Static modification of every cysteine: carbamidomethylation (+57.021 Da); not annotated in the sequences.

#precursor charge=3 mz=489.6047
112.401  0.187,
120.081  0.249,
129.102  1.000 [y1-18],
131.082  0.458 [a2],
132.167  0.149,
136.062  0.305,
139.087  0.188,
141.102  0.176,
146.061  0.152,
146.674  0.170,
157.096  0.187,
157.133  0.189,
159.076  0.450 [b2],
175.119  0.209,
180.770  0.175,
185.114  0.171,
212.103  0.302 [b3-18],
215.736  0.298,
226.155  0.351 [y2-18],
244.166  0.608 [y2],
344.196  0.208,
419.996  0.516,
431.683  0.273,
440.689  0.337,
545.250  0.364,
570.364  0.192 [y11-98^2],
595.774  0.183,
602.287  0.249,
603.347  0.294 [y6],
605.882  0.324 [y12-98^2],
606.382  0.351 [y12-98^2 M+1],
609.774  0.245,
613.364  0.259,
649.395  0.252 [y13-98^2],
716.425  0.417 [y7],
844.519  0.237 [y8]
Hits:
#1 ASAIS[+79.9663]IKLGSSKPK	near certain
Molecular formula: C61H112N17O22P; Theoretical neutral mass: 1465.7905 Da; Matched intensity: 49%; Bonds covered: 5 of 13

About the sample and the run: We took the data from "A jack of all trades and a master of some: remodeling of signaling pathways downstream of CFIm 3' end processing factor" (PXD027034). Species: Homo sapiens. Experimental condition: material: cultured cells (cell line). Instrument for these spectra: Q Exactive HF.